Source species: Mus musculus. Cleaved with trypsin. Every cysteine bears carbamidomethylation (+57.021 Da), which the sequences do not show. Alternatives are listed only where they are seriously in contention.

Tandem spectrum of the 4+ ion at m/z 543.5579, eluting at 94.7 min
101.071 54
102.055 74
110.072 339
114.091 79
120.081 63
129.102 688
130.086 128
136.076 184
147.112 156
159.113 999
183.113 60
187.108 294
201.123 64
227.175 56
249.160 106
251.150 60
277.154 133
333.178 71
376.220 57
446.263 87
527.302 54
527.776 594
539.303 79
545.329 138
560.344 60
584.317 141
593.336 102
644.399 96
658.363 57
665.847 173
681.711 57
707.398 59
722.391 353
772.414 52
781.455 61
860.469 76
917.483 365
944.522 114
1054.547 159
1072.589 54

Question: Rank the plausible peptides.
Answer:
* KATSLKEDILQYHVVLGEK (99%)

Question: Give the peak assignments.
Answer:
* 129.102 = y1-H2O
* 110.072 = H immonium
* 136.076 = Y immonium
* 147.112 = y1
* 545.329 = y5
* 130.086 = y1-NH3
* 944.522 = y8
* 593.336 = y10^2
* 644.399 = y6
* 446.263 = y4
* 539.303 = p-NH3^4
* 102.055 = E immonium
* 333.178 = y3
* 781.455 = y7
* 183.113 = b2-NH3
* 707.398 = y12^2
* 681.711 = y18^3
* 1072.589 = y9
* 101.071 = Q immonium
Probable co-eluting peptide: SVIYIHGGGWALASAK, charge 3, m/z 543.96; its peaks: b2 187.108, y4 376.220, y6 560.344, y9 860.469, y10 917.483, y11 1054.547